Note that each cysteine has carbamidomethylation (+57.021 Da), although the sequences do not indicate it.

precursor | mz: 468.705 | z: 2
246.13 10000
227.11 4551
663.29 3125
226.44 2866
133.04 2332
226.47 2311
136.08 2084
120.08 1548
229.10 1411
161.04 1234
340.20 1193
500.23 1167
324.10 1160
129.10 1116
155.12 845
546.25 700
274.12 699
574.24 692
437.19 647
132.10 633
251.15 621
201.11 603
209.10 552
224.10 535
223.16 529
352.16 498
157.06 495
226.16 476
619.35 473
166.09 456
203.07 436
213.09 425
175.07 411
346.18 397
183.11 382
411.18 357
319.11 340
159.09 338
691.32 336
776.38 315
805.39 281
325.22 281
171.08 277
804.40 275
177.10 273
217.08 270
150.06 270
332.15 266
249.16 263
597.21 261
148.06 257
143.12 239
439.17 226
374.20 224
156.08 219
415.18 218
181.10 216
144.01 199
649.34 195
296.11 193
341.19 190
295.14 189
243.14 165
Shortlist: {"CIYCIHA": "98%"}
Monoisotopic mass: 935.3993 Da
Cleavages seen: 5 of 6
Protein's organism: Homo sapiens
Precursor neutral mass: 935.395 Da
Peptide ends: one end was not made by the enzyme
Matched peaks:
133.04 a1
136.08 imm Y
209.10 y2-H2O
223.16 internal IH-CO
227.11 y2
246.13 a2
251.15 internal IH
274.12 b2
296.11 internal YC-CO
324.10 internal YC
332.15 y5++
340.20 y3
411.18 internal CIH
415.18 b6-H2O++
437.19 b3
500.23 y4
574.24 internal YCIH
597.21 b4
663.29 y5
776.38 y6

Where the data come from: Species of origin: Homo sapiens. Sample details: material: decellularized placental extracellular matrix. Proteolysis was carried out with trypsin. The peptides were measured on Orbitrap Exploris 480.